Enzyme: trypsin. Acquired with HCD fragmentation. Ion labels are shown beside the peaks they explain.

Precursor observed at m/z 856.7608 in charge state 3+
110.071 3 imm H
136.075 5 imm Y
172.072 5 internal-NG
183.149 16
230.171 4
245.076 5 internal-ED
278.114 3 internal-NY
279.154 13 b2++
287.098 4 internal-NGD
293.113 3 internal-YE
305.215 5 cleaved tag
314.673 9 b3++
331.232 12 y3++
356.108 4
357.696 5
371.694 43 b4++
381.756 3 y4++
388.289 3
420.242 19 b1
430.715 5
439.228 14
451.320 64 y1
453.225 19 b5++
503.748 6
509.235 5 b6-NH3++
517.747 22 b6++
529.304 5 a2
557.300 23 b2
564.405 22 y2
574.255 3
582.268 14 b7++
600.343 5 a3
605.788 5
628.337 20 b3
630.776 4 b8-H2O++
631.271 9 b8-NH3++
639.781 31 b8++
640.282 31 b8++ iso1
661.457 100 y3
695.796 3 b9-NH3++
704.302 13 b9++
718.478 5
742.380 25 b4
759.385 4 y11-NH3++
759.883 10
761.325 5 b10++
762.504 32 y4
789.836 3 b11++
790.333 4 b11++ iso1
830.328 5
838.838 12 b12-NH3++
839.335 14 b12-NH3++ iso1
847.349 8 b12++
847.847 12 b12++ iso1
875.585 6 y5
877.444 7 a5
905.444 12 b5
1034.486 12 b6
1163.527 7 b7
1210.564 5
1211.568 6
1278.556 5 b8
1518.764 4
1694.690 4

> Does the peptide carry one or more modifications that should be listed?
Yes. Modification list: a TMTpro tag on the N-terminus and a TMTpro tag on K17.

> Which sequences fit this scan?
(tmtpro)-DHANYEEDENGDITPIK(tmtpro)
Posterior probability: 99%

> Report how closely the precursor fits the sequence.
A theoretical m/z of 856.7618 puts the error at -1.2 ppm.

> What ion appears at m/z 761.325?
m/z 761.325 is assigned as b10++, that is, the first 10 residues (DHANYEEDEN), charge 2+.